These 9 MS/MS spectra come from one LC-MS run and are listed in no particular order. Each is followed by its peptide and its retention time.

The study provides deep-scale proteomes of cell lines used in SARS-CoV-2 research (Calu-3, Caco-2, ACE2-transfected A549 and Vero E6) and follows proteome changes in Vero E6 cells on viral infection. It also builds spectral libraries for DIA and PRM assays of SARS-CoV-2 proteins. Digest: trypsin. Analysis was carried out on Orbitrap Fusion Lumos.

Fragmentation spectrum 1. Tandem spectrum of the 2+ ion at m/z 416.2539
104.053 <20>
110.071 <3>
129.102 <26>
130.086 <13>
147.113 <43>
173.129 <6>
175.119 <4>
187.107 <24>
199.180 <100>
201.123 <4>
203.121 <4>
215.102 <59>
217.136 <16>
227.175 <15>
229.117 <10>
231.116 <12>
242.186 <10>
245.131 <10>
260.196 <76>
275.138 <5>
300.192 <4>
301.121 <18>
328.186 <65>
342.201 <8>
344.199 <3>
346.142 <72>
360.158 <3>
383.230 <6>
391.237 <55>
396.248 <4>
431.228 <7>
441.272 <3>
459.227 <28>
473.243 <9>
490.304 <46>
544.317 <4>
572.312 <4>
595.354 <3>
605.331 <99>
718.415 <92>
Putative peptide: ILDVMLK [almost certain, 99%]
Assignments: imm. M (104.053) | y(1)-H2O (129.102) | y(1)-NH3 (130.086) | y(1) (147.113) | internal DV-CO (187.107) | a(2) (199.180) | internal LD-CO (201.123) | internal VM-CO (203.121) | internal DV (215.102) | internal ML-CO (217.136) | b(2) (227.175) | internal LD (229.117) | internal VM (231.116) | y(2)-H2O (242.186) | internal ML (245.131) | y(2) (260.196) | internal LDV (328.186) | b(3) (342.201) | internal VML (344.199) | internal DVM (346.142) | y(3) (391.237) | b(4) (441.272) | internal LDVM (459.227) | y(4) (490.304) | a(5) (544.317) | b(5) (572.312) | y(5) (605.331) | y(6) (718.415)
Elution time: 11.3 minutes

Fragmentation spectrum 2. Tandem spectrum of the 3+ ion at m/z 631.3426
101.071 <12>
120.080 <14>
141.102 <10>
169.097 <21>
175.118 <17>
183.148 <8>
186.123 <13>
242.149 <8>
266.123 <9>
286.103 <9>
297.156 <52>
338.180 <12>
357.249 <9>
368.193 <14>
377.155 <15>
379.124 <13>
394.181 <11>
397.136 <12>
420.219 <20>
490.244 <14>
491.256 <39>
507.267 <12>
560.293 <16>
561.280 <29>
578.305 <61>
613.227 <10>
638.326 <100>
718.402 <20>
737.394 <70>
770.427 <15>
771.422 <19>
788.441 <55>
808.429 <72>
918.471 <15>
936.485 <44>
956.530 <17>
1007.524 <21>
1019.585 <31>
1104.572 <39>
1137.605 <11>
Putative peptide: QHQLAPLPAQAVFASGTR [almost certain, 99%]
Assignments: a(1) (101.071) | imm. F (120.080) | internal AP-CO (141.102) | internal AP (169.097) | y(1) (175.118) | internal QL (242.149) | b(2) (266.123) | internal PAQ (297.156) | b(6)²⁺ (338.180) | internal PAQA (368.193) | b(3)-NH3 (377.155) | b(3) (394.181) | y(4) (420.219) | b(4)-NH3 (490.244) | y(5) (491.256) | b(4) (507.267) | b(5)-H2O (560.293) | b(5)-NH3 (561.280) | b(5) (578.305) | y(6) (638.326) | y(7) (737.394) | b(7)-H2O (770.427) | b(7)-NH3 (771.422) | b(7) (788.441) | y(8) (808.429) | y(9)-H2O (918.471) | y(9) (936.485) | b(9) (956.530) | y(10) (1007.524) | y(11) (1104.572) | b(11)-H2O (1137.605)
Elution time: 10.7 minutes

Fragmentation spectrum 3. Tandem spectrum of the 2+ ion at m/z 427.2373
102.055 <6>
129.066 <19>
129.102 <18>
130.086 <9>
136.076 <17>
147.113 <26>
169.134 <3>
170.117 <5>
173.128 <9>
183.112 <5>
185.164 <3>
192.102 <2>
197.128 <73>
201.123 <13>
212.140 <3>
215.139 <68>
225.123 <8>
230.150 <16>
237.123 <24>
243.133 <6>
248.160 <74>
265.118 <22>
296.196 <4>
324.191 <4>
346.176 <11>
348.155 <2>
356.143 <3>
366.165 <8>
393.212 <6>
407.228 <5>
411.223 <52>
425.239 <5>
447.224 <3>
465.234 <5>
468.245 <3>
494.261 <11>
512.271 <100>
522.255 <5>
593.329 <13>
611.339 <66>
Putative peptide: EIVTYTK [almost certain, 99%]
Assignments: a(1) (102.055) | y(1)-H2O (129.102) | y(1)-NH3 (130.086) | imm. Y (136.076) | y(1) (147.113) | internal VT-CO (173.128) | internal VT-H2O (183.112) | internal VT (201.123) | a(2) (215.139) | b(2)-H2O (225.123) | y(2)-H2O (230.150) | internal TY-CO (237.123) | b(2) (243.133) | y(2) (248.160) | internal TY (265.118) | b(3)-H2O (324.191) | internal TYT-H2O (348.155) | internal TYT (366.165) | y(3)-H2O (393.212) | y(3) (411.223) | b(4)-H2O (425.239) | internal VTYT (465.234) | y(4)-H2O (494.261) | y(4) (512.271) | y(5)-H2O (593.329) | y(5) (611.339)
Elution time: 5.8 minutes

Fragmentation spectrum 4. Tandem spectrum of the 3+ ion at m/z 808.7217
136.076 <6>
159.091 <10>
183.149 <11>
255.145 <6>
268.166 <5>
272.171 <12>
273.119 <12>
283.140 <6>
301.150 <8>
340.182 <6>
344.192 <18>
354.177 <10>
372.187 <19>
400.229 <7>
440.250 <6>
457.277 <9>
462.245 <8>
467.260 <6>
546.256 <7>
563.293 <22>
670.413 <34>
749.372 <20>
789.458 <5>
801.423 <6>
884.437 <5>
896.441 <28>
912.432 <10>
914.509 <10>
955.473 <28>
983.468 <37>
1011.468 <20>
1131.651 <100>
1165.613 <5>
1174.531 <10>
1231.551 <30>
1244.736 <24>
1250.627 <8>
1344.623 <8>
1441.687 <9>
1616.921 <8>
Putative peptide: GTWERPGGAAPLGYDFWYQPR [almost certain, 99%]
Assignments: imm. Y (136.076) | imm. W (159.091) | y(2)-NH3 (255.145) | internal PLG (268.166) | y(2) (272.171) | internal PGGA (283.140) | internal PGGAA (354.177) | y(3) (400.229) | internal PLGYD (546.256) | y(4) (563.293) | y(5) (749.372) | a(9) (884.437) | y(6) (896.441) | b(9) (912.432) | a(10) (955.473) | b(10) (983.468) | y(7) (1011.468) | y(8) (1174.531) | y(9) (1231.551) | b(13) (1250.627) | y(11) (1441.687)
Elution time: 13.4 minutes

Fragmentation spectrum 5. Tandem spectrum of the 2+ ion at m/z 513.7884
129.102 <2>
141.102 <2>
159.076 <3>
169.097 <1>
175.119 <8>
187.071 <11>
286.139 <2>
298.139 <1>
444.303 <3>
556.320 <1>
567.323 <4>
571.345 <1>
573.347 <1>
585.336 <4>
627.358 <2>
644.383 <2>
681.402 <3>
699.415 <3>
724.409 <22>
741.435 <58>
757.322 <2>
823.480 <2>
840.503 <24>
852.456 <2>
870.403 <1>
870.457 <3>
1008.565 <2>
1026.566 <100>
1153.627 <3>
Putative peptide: GEVPAELRR [almost certain, 99%]
Assignments: internal PA-CO (141.102) | a(2) (159.076) | internal PA (169.097) | y(1) (175.119) | b(2) (187.071) | b(3) (286.139) | internal PAE (298.139) | y(3) (444.303) | y(4)-NH3 (556.320) | internal PAELR (567.323) | y(4) (573.347) | y(5)-NH3 (627.358) | y(5) (644.383) | y(6)-NH3 (724.409) | y(6) (741.435) | y(7)-NH3 (823.480) | y(7) (840.503) | b(8) (852.456) | prec (1026.566)
Elution time: 5.3 minutes

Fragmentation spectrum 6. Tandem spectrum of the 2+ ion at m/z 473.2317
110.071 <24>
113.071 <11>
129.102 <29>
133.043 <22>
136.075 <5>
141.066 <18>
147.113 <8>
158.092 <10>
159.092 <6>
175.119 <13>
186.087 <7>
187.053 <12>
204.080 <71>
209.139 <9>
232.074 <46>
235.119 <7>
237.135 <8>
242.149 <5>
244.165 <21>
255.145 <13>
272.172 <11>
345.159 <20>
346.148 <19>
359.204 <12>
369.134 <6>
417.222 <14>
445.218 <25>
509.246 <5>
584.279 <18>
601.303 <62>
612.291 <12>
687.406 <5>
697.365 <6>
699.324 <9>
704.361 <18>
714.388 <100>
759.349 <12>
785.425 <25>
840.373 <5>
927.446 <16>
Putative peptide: C[+57.0215]ALQNSPR [almost certain, 99%]
Assignments: a(1) (133.043) | y(1)-NH3 (158.092) | y(1) (175.119) | a(2) (204.080) | b(2) (232.074) | internal LQ (242.149) | y(2)-NH3 (255.145) | y(2) (272.172) | b(3) (345.159) | y(3) (359.204) | y(5)-NH3 (584.279) | y(5) (601.303) | y(6)-NH3 (697.365) | y(6) (714.388) | y(7) (785.425)
Elution time: 3.6 minutes

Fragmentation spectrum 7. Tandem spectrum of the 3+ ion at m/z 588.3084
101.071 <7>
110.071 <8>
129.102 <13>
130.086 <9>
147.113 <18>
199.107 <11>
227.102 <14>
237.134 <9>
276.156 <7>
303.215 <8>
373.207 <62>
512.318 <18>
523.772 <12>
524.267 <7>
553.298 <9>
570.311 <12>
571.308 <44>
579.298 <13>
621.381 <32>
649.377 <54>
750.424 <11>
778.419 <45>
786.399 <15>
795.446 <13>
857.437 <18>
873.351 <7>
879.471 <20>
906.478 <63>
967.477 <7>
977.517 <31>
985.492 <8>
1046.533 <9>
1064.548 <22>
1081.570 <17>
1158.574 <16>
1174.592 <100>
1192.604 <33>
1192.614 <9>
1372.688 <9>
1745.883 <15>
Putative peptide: LRLEHEQASQPTPEK [almost certain, 99%]
Assignments: imm. Q (101.071) | imm. H (110.071) | y(1)-H2O (129.102) | y(1)-NH3 (130.086) | y(1) (147.113) | internal PT (199.107) | internal PE (227.102) | y(2) (276.156) | y(3) (373.207) | b(4) (512.318) | b(9)-H2O²⁺ (523.772) | b(9)-NH3²⁺ (524.267) | y(5)-H2O (553.298) | y(5) (571.308) | a(5) (621.381) | b(5) (649.377) | a(6) (750.424) | b(6) (778.419) | y(7) (786.399) | y(8) (857.437) | b(7) (906.478) | y(9)-H2O (967.477) | b(8) (977.517) | y(9) (985.492) | b(9)-H2O (1046.533) | b(9) (1064.548) | b(10)-H2O (1174.592) | b(10) (1192.604) | b(12)-H2O (1372.688)
Elution time: 4.8 minutes

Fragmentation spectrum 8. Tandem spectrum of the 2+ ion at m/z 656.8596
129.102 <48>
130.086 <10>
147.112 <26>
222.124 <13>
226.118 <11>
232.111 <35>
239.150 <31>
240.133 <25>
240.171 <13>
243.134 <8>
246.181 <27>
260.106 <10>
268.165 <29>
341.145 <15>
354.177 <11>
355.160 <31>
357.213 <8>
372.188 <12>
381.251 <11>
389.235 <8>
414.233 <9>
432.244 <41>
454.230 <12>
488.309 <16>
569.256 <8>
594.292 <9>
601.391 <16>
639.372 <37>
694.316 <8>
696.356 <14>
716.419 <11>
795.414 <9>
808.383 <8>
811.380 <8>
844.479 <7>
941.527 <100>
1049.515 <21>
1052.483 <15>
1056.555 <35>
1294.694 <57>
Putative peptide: QKDPQDILEVK [almost certain, 99%]
Assignments: y(1)-H2O (129.102) | y(1)-NH3 (130.086) | y(1) (147.112) | internal PQ (226.118) | b(2)-H2O (239.150) | b(2)-NH3 (240.133) | internal LE (243.134) | y(2) (246.181) | internal DPQ (341.145) | b(3)-H2O (354.177) | b(3)-NH3 (355.160) | y(3)-H2O (357.213) | b(3) (372.188) | y(7)-NH3²⁺ (414.233) | internal PQDI (454.230) | y(4) (488.309) | y(5) (601.391) | b(6)-H2O (694.316) | internal PQDILE (696.356) | y(6) (716.419) | b(7)-NH3 (808.383) | y(7) (844.479) | y(8) (941.527) | b(9)-H2O (1049.515) | y(9) (1056.555)
Elution time: 7.8 minutes

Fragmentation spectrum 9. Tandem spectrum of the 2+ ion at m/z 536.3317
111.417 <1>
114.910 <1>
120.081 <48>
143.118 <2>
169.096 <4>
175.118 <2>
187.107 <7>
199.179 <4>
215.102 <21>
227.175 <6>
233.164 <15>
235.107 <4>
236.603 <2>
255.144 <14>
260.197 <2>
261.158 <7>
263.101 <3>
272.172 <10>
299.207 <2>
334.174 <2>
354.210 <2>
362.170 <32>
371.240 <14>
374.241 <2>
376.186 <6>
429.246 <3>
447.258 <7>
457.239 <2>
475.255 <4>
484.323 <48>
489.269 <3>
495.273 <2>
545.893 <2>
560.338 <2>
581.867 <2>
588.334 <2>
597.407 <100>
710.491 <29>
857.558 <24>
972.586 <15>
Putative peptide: VDFIIIVPR [almost certain, 99%]
Assignments: imm. F (120.081) | y(1) (175.118) | a(2) (187.107) | internal II-CO (199.179) | b(2) (215.102) | internal II (227.175) | internal FI-CO (233.164) | internal DF-CO (235.107) | y(2)-NH3 (255.144) | internal FI (261.158) | internal DF (263.101) | y(2) (272.172) | y(5)²⁺ (299.207) | a(3) (334.174) | y(3)-NH3 (354.210) | b(3) (362.170) | y(3) (371.240) | internal FII (374.241) | internal DFI (376.186) | a(4) (447.258) | b(4)-H2O (457.239) | b(4) (475.255) | y(4) (484.323) | internal DFII (489.269) | b(5) (588.334) | y(5) (597.407) | y(6) (710.491) | y(7) (857.558) | y(8) (972.586)
Elution time: 15.0 minutes